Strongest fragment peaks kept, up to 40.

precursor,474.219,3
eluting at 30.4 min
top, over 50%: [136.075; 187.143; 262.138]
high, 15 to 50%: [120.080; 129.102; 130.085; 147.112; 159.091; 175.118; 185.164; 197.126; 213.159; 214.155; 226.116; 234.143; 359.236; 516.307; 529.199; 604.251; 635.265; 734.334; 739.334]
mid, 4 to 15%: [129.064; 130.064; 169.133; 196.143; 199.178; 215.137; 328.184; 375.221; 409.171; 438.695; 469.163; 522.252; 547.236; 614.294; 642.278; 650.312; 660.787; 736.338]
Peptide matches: {"HFDELEQIM(ox)DK": "99%"}
Theoretical neutral mass: 1419.6340 Da; Backbone bonds with an ion: 7 of 10; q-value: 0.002; Source protein: SWI/SNF complex subunit SMARCC2 (swsn-1, H8ESF3); Position in protein: 493-503; Species: Caenorhabditis elegans; Precursor neutral mass: 1419.635 Da
Fragment annotation: immonium F (120.08); y1-H2O (129.10); y1-NH3 (130.09); y1 (147.11); y2 (262.14); y3 (409.17); y4 (522.25); b4 (529.20); b5 (642.28); y5 (650.31)

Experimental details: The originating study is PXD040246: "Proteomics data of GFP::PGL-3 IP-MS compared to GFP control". Species: Caenorhabditis elegans. Sample details: material: embryos; treatment: heat stress (26 °C); extract: GFP-Trap immunoprecipitation. The protease here was trypsin. The peptide ions were fragmented by HCD; the mass spectrometer was Orbitrap Exploris 480.